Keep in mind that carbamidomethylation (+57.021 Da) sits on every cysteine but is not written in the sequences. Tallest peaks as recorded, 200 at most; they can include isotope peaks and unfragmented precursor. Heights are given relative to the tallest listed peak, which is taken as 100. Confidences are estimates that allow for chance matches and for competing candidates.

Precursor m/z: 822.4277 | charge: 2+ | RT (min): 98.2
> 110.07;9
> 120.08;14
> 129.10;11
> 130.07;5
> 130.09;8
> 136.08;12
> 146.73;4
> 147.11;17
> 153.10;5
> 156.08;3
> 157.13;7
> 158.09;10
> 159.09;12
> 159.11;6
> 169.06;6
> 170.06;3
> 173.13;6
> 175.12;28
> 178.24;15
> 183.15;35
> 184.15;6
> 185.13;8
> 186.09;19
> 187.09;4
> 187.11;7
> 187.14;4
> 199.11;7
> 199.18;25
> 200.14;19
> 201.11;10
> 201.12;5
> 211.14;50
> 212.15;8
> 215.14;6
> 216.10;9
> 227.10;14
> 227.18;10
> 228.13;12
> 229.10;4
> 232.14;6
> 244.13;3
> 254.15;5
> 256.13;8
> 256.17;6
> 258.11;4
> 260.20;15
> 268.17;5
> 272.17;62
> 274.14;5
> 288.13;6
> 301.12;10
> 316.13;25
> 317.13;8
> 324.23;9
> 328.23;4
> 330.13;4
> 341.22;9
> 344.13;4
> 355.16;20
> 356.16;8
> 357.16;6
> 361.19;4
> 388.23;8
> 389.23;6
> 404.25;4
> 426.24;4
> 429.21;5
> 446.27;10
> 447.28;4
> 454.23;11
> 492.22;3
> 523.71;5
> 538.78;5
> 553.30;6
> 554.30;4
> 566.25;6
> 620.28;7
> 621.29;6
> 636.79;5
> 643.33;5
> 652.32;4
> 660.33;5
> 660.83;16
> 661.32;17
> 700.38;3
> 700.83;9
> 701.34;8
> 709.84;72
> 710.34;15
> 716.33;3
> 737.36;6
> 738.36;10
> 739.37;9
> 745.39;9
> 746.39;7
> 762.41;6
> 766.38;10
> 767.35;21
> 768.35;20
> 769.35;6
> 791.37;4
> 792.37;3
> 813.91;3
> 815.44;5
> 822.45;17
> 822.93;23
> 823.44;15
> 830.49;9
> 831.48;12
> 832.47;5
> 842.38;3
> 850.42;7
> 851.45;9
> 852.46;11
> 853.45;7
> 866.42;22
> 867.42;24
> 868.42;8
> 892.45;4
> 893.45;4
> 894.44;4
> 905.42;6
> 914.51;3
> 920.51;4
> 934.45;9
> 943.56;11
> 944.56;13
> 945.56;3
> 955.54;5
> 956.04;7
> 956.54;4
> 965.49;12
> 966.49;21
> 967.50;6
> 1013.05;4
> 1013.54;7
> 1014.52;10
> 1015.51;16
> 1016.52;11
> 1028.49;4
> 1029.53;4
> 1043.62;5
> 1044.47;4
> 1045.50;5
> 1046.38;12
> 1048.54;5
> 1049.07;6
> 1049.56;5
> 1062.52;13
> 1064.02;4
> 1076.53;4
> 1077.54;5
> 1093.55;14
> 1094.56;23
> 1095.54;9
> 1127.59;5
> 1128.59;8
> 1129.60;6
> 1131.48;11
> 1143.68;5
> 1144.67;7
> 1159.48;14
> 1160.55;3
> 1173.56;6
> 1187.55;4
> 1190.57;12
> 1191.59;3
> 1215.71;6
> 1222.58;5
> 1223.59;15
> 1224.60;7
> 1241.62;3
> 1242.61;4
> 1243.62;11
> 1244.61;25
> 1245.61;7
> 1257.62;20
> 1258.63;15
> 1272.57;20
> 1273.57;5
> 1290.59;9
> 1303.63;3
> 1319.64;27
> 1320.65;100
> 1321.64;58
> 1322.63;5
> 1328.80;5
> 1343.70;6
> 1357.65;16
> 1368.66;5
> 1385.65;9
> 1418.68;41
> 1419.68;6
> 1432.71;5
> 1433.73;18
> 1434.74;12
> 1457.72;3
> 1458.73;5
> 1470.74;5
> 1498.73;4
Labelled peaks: 175.12 = y1; 361.19 = y3; 492.22 = y4; 620.28 = y5; 767.35 = y6; 866.42 = y7; 965.49 = y8; 1223.59 = y10; 1320.65 = y11; 660.83 = y11++; 1433.73 = y12; 211.14 = b2; 324.23 = b3; 158.09 = y1-NH3; 1076.53 = y9-H2O; 183.15 = a2; 813.91 = parent-NH3++; 120.08 = imm(F); 184.15 = a2 13C; 212.15 = b2 13C; 621.29 = y5 13C; 768.35 = y6 13C; 867.42 = y7 13C; 868.42 = y7 13C2; 1077.54 = y9-H2O 13C; 1224.60 = y10 13C; 1321.64 = y11 13C; 1322.63 = y11 13C2; 1434.74 = y12 13C
Proposed sequence: LPLPEQ(+0.98)VVFQMGER (65%); or none of these (35%)

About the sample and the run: The analysed material came from Moorella thermoacetica ATCC 39073. Sample conditions: strain: ATCC 39073. Peptides were produced with trypsin as the protease. Note that the data were acquired on Orbitrap Fusion Lumos with HCD fragmentation.